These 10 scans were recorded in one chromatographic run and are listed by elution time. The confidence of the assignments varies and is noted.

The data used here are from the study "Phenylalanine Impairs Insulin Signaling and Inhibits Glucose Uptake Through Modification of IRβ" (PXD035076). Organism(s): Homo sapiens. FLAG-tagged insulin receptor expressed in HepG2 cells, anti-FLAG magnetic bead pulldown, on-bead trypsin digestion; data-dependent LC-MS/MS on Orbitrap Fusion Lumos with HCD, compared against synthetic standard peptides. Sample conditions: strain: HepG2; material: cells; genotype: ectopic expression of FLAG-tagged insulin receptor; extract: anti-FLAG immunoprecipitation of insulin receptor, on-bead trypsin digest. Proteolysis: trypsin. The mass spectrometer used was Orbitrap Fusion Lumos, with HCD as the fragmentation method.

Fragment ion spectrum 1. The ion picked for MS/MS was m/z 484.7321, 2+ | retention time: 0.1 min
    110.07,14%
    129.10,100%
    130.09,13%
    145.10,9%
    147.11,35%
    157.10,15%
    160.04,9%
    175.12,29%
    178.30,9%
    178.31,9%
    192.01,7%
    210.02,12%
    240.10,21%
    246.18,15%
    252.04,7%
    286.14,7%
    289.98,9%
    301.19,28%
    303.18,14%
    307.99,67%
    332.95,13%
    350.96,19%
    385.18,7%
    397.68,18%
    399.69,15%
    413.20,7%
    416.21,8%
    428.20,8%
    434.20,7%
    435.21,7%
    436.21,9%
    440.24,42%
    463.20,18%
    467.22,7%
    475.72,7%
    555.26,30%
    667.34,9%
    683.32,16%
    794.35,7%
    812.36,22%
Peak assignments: 110.07 [immonium H], 129.10 [a2], 157.10 [b2], 175.12 [y1], 286.14 [b3], 303.18 [y2], 397.68 [b7++], 440.24 [y3], 475.72 [precursor-H2O++], 555.26 [y4], 683.32 [y5], 794.35 [b7], 812.36 [y6]
Top candidate: GVEQN(deam)HQR
Estimated confidence: 98%
Competing matches: none close
Theoretical neutral mass: 967.4472 Da; Cleavages seen: 6 of 7; Taxon: Homo sapiens; Residues whose order the peaks leave open: G1-V2

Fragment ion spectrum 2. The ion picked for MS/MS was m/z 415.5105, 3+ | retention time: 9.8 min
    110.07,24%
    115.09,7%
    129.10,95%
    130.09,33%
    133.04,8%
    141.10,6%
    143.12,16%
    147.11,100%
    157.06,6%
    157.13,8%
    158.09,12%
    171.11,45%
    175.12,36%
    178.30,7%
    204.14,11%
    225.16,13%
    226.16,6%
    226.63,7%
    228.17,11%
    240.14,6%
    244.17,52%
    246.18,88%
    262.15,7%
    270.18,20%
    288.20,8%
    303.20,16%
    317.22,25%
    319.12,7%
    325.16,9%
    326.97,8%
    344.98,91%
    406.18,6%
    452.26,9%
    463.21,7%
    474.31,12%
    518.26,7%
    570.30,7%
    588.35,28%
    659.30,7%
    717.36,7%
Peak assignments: 110.07 [immonium H], 129.10 [y1-H2O], 130.09 [y1-NH3], 133.04 [a1], 147.11 [y1], 319.12 [a2], 659.30 [y5]
Top candidate: C(cam)WTHSHC(cam)QK via the M+1 peak
Estimated confidence: 55%
Competing matches: none close

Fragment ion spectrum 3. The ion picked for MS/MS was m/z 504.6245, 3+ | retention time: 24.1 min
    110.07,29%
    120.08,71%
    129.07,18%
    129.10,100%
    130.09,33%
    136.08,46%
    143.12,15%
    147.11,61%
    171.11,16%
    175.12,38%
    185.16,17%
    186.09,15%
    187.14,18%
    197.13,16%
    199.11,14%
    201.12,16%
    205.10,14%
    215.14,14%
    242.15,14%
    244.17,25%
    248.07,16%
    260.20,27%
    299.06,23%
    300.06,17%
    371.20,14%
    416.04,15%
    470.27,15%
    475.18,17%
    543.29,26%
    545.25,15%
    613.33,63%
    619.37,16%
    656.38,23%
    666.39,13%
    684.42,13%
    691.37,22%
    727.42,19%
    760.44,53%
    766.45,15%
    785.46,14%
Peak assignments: 110.07 [immonium H], 129.10 [y1-H2O], 130.09 [y1-NH3], 147.11 [y1], 371.20 [y3], 470.27 [y4], 543.29 [b4], 613.33 [y11-NH3++], 656.38 [b5], 666.39 [y6-H2O], 684.42 [y6], 727.42 [b6], 785.46 [y7]
Top candidate: RLE(cam)SIATTLVSHK
Estimated confidence: 45%
Competing matches: (cam)-RLESIATTLVSHK, 20%
The doubt is over which residue is modified.

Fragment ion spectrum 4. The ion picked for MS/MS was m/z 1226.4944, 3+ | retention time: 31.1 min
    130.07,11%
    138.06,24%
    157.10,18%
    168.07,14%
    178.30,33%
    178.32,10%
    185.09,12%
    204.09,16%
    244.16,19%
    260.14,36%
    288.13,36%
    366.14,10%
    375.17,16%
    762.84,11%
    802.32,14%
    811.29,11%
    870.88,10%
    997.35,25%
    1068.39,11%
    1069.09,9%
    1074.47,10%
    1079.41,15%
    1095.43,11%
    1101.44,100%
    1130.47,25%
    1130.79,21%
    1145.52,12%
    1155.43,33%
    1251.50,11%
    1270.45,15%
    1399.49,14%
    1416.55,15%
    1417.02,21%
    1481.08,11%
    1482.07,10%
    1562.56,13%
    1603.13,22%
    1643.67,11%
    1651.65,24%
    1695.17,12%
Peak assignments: 157.10 [SP-CO internal], 185.09 [SP internal], 244.16 [y2], 260.14 [a2], 288.13 [b2], 375.17 [b3], 811.29 [y6], 997.35 [y8], 1068.39 [y9], 1079.41 [y18++], 1101.44 [y28+++], 1130.47 [b19-H2O++], 1155.43 [y10], 1270.45 [y11], 1399.49 [y12], 1416.55 [y24++], 1481.08 [y25++], 1562.56 [y13], 1603.13 [y27++], 1651.65 [y28++], 1695.17 [y29++]
Top candidate: TWSPPFESEDSQKHNQSEYEDSAGEC(cam)C(cam)SC(cam)PK via the M+1 peak
Estimated confidence: 90%
Competing matches: none close
Theoretical neutral mass: 3675.4461 Da; Cleavages seen: 14 of 30; Taxon: Homo sapiens; Residues whose order the peaks leave open: T1-W2, P5-F6, S8-K13, H14-E18, G24-E25, C26-C29, P30-K31

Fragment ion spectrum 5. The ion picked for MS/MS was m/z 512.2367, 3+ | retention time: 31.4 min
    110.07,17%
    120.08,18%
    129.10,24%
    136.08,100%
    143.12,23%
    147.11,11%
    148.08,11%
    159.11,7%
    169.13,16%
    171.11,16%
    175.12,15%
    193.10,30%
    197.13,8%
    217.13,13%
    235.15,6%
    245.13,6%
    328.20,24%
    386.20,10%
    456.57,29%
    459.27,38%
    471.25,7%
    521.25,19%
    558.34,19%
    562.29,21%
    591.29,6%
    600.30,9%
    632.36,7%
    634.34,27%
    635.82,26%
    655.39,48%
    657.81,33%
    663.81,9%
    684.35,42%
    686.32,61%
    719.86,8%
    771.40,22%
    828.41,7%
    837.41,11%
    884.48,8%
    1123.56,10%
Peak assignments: 110.07 [immonium H], 136.08 [immonium Y], 175.12 [y1], 193.10 [a2], 245.13 [y2-NH3], 386.20 [y6++], 521.25 [y4], 591.29 [y9-H2O++], 600.30 [y9++], 634.34 [y5], 657.81 [y10++], 686.32 [y11++], 771.40 [y6], 884.48 [y7]
Top candidate: YGDEE(cam)LHLC(cam)VSR
Estimated confidence: 35%
Competing matches: YGDE(cam)ELHLC(cam)VSR, 35%
The doubt is over which residue is modified.

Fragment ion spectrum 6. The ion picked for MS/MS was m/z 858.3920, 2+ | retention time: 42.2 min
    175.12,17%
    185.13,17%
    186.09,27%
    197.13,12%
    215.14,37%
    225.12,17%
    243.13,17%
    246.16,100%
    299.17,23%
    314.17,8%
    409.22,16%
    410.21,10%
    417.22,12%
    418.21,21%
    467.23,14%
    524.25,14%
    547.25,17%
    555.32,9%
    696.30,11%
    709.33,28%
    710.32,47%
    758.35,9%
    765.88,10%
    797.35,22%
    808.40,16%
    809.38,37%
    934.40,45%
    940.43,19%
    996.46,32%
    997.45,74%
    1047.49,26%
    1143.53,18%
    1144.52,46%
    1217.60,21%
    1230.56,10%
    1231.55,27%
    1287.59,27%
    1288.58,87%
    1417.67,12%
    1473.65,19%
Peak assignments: 175.12 [y1], 186.09 [GQ internal], 215.14 [a2], 225.12 [b2-H2O], 243.13 [b2], 246.16 [y2], 299.17 [LGQ internal], 410.21 [b4-H2O], 418.21 [y4], 467.23 [b5-H2O], 547.25 [y5], 710.32 [y6], 758.35 [b8-H2O], 809.38 [y7], 940.43 [y8], 997.45 [y9], 1144.52 [y10], 1231.55 [y11], 1288.58 [y12], 1473.65 [y14]
Top candidate: ELGQGSFGMVYEGN(deam)AR
Estimated confidence: 99%
Competing matches: none close
Theoretical neutral mass: 1714.7621 Da; Cleavages seen: 12 of 15; Taxon: Homo sapiens; Residues whose order the peaks leave open: E1-L2, G3-Q4, G13-N14

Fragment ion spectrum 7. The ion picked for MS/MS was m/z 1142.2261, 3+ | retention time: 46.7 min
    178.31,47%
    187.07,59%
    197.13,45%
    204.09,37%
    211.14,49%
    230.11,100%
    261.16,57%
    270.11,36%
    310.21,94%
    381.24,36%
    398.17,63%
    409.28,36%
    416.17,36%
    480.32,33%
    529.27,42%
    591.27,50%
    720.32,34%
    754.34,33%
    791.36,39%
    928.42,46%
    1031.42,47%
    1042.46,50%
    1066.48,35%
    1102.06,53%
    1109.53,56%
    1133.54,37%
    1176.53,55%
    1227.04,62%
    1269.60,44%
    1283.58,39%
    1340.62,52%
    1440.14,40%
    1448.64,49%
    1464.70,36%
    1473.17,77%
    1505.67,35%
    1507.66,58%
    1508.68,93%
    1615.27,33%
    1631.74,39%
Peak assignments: 197.13 [b2], 310.21 [b3], 409.28 [b4], 480.32 [b5], 754.34 [y13++], 1473.17 [y25++], 1507.66 [y13], 1508.68 [y26++]
Top candidate: VPLVAPEDLRD(cam)DIIENAPTTHTEEYSGEEK
Estimated confidence: 10%
Competing matches: VPLVAPED(cam)LRDDIIENAPTTHTEEYSGEEK, 10%; VPLVAPEDLRDD(cam)IIENAPTTHTEEYSGEEK, 10%; VPLVAPE(cam)DLRDDIIENAPTTHTEEYSGEEK, 5%
The doubt is over which residue is modified.

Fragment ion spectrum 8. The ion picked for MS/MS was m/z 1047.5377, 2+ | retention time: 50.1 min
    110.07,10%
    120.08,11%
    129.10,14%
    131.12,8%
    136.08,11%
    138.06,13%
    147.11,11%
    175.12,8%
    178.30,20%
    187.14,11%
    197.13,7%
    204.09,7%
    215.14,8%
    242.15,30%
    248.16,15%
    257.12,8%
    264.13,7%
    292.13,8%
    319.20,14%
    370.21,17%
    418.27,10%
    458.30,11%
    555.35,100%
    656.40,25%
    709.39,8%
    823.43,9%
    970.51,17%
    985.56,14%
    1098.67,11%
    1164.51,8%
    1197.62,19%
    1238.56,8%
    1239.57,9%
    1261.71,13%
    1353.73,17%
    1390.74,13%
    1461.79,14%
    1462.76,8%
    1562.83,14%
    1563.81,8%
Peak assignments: 120.08 [immonium F], 129.10 [y1-H2O], 136.08 [immonium Y], 147.11 [y1], 248.16 [y2], 319.20 [y3], 418.27 [y4], 709.39 [y6], 823.43 [y7], 970.51 [y8], 1197.62 [y10], 1353.73 [y12]
Top candidate: LGVNN(deam)NQGVNIFNYQVATK
Estimated confidence: 35%
Competing matches: LGVN(deam)NNQGVNIFNYQVATK, 30%; LGVNNN(deam)QGVNIFNYQVATK, 25%; LGVNNNQ(deam)GVNIFNYQVATK, 5%
The doubt is over which residue is modified.
Taxon: Homo sapiens

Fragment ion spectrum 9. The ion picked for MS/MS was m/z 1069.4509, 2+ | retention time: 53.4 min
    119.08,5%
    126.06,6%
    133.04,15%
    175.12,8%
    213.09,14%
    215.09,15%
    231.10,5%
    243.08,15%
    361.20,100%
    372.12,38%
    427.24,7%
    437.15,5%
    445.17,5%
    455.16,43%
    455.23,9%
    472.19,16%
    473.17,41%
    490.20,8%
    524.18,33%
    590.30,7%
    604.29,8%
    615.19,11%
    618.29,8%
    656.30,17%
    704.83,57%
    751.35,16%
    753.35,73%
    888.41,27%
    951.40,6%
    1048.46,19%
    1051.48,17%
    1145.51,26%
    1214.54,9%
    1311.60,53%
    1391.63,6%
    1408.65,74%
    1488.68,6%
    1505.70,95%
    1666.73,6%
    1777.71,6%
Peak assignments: 133.04 [immonium C(cam)], 175.12 [y1], 213.09 [ET-H2O internal], 215.09 [a2], 231.10 [ET internal], 243.08 [b2], 361.20 [y2], 372.12 [b3], 445.17 [a4], 455.16 [b4-H2O], 455.23 [PPPY internal], 473.17 [b4], 490.20 [VETC(cam) internal], 604.29 [y4], 615.19 [b5-H2O], 618.29 [PPPYY internal], 656.30 [y9++], 704.83 [y10++], 751.35 [y5], 753.35 [y11++], 888.41 [y6], 1051.48 [y7], 1214.54 [y8], 1311.60 [y9], 1391.63 [y10-NH3], 1408.65 [y10], 1488.68 [y11-NH3], 1505.70 [y11], 1777.71 [b14]
Top candidate: C(pyrocam)VETC(cam)PPPYYHFQDWR
Estimated confidence: 75%
Competing matches: none close

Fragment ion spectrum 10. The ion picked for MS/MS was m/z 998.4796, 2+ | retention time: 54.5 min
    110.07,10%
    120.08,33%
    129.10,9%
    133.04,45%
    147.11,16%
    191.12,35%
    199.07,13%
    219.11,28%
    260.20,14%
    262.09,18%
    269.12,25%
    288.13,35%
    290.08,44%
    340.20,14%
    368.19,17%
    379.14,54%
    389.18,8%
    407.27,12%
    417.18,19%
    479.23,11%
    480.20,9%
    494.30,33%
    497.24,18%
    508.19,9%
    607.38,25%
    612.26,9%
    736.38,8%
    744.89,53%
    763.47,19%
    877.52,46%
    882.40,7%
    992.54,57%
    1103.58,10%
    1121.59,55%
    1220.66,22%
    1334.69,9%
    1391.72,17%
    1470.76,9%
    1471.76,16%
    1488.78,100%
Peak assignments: 120.08 [immonium F], 129.10 [y1-H2O], 133.04 [immonium C(cam)], 147.11 [y1], 191.12 [a2], 219.11 [b2], 260.20 [y2], 262.09 [C(cam)E-CO internal], 269.12 [PGN internal], 290.08 [C(cam)E internal], 368.19 [PGNV internal], 379.14 [b3], 407.27 [y3], 494.30 [y4], 497.24 [PGNVE internal], 508.19 [b4], 607.38 [y5], 612.26 [PGNVEN(deam) internal], 736.38 [y14-NH3++], 744.89 [y14++], 763.47 [y7], 877.52 [y8], 992.54 [y9], 1103.58 [y10-H2O], 1121.59 [y10], 1220.66 [y11], 1334.69 [y12], 1391.72 [y13], 1470.76 [y14-H2O], 1488.78 [y14]
Top candidate: AFC(cam)EPGNVEN(deam)NGVLSFIK
Estimated confidence: 85%
Competing matches: AFC(cam)EPGNVENN(deam)GVLSFIK, 15%
The doubt is over which residue is modified.
Theoretical neutral mass: 1994.9408 Da; Cleavages seen: 15 of 17; Taxon: Homo sapiens; Residues whose order the peaks leave open: A1-F2, G12-V13